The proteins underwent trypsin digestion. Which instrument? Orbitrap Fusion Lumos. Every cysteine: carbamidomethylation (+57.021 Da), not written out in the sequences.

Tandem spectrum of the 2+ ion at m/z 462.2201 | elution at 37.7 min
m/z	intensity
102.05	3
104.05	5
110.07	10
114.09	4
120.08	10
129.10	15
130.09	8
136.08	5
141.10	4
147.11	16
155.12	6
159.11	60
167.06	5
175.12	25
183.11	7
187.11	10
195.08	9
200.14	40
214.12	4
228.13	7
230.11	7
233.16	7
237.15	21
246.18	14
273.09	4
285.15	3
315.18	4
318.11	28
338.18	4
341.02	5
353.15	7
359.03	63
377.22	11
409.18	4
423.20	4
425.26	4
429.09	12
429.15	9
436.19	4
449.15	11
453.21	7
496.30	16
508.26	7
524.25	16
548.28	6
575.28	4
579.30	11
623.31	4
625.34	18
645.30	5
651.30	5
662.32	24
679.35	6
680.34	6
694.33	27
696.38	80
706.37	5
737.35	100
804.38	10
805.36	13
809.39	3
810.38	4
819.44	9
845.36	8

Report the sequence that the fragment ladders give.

The precursor at m/z 462.2201, charge 2+, has a neutral mass of 922.426 Da.

y ladder, read from the C-terminal end, beginning with water plus a proton (19.018):
y1 147.11: +128.09 = K
y2 246.18: +99.07 = V
y3 377.22: +131.04 = M
y4 508.26: +131.04 = M
y5 579.30: +71.04 = A
y6 694.33: +115.03 = D
Last y ion to MH+: 229.10 = perhaps Q + T (order unknown)

These steps get as far as {229.10}DAMMVK, leaving the gaps open.

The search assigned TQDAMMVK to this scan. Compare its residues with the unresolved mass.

- TQ: calculated 229.106, observed 229.10
Total: 922.425 Da calculated, 922.426 Da from the precursor.

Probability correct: 99%
Assignments: y1 +K (147.11), y2 +V (246.18), y3 +M (377.22), y4 +M (508.26), y5 +A (579.30), y6 +D (694.33), b2 +TQ (230.11), y1-H2O (129.10), y1-NH3 (130.09), y7-NH3 (805.36), precursor-H2O++ (453.21), Imm-M (104.05)
Probable co-eluting peptide: SVGGVAYDR/2 at m/z 462.23, with y1 (175.12), b2 (187.11), y4 (524.25), y5 (623.31), y6 (680.34), y7 (737.35)